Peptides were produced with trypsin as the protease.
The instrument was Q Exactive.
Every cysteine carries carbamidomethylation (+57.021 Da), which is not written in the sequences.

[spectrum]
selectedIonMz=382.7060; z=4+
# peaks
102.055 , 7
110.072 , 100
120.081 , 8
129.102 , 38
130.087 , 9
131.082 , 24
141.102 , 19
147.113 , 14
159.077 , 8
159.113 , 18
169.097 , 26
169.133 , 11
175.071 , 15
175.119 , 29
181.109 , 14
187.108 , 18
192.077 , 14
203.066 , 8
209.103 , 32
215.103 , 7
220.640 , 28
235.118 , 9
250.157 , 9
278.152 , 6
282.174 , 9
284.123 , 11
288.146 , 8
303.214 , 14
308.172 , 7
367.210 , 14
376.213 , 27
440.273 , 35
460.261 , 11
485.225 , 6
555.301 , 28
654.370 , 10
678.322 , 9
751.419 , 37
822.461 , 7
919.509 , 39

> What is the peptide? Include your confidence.
VDSVAHPAPVDHKR
Conf.: confident

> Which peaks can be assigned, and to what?
y1 +R = 175.119, y2 +K = 303.214, y3 +H = 440.273, y3^2 = 220.640, y4 +D = 555.301, y4^2 = 278.152, y5 +V = 654.370, y6 +P = 751.419, y6^2 = 376.213, y7 +A = 822.461, y8 +P = 919.509, y8^2 = 460.261, b2 +VD = 215.103, y6-H2O^2 = 367.210, b3-H2O = 284.123, a2 = 187.108, int PA-CO = 141.102, int PA = 169.097, int DS-CO = 175.071, int AH-CO = 181.109, int DS = 203.066, int AH = 209.103, int HP = 235.118, int VAH = 308.172, immonium H = 110.072

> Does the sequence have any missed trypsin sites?
1 found, after K13.

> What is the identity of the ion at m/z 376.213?
The peak at m/z 376.213 is assigned to y6^2, which represents the last 6 residues (PVDHKR), charge 2+.

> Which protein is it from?
Nucleolar protein 12 (nop-12, Q7S2L7), residues 304 to 317.